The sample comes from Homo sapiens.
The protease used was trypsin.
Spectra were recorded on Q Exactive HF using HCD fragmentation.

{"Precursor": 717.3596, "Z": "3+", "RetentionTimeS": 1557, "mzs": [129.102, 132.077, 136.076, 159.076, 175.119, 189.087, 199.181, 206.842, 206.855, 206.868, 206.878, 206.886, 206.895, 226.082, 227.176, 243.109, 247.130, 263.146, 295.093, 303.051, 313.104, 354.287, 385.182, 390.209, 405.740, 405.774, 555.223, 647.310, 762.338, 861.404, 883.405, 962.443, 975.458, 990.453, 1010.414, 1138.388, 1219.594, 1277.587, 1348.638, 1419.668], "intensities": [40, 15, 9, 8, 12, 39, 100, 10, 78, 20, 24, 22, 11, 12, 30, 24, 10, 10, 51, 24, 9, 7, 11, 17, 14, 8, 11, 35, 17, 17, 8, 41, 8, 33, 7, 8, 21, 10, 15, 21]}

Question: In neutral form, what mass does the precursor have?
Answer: 2149.057 Da, calculated as (m/z − 1.00728) × 3.

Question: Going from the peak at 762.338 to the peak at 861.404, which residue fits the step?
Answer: The gap amounts to 99.066; the matching residue is valine (V) at residue mass 99.068.

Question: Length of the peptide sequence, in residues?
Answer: The peptide is 20 residues long.

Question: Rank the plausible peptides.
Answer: LLGTTSSAAETKEVDQESQR
Confidence in the match: 99%

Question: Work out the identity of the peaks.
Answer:
199.181: a2
962.443: y18++
189.087: int TS
647.310: y5
990.453: y8
227.176: b2
1419.668: y12
1219.594: y10
861.404: y7
390.209: y3
762.338: y6
1348.638: y11
175.119: y1
883.405: y16++
159.076: int GT